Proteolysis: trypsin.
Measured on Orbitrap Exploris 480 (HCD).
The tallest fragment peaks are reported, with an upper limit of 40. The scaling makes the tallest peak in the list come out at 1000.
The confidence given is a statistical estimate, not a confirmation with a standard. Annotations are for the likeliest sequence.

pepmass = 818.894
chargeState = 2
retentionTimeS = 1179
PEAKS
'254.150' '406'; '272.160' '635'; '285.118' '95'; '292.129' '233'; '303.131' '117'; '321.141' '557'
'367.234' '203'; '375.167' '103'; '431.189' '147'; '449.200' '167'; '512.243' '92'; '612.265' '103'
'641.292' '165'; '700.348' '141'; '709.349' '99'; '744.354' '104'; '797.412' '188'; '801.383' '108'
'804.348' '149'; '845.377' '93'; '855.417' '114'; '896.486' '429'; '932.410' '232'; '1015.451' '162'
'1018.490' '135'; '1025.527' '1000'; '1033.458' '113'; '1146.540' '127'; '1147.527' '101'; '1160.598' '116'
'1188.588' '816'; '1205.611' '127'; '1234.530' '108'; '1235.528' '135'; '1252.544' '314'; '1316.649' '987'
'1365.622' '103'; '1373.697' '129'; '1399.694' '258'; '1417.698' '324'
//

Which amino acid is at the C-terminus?
The residue is asparagine (N).

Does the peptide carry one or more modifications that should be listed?
No, nothing to report.

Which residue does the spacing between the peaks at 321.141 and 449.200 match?
They sit 128.059 apart, and that matches glutamine (Q) (residue mass 128.059).

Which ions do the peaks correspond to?
321.141 y3 +TSN
449.200 y4 +Q
612.265 y5 +Y
1252.544 y11
1365.622 y12 +I
272.160 b3 +GIT
797.412 b8
896.486 b9 +V
1025.527 b10 +E
1188.588 b11 +Y
1316.649 b12 +Q
1417.698 b13 +T
709.349 b13^2
303.131 y3-18
431.189 y4-18
1234.530 y11-18
1235.528 y11-17
254.150 b3-18
367.234 b4-18
1399.694 b13-18
700.348 b13-18^2
744.354 b14-17^2
1160.598 a11
292.129 internal YQ

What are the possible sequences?
GITISTSHVEYQTSN, probability 99%

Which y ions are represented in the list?
y3, y4, y5, y11 and y12.

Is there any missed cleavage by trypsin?
The peptide contains none.

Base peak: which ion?
m/z 1025.527 = b10; the first 10 residues (GITISTSHVE), charge 1+.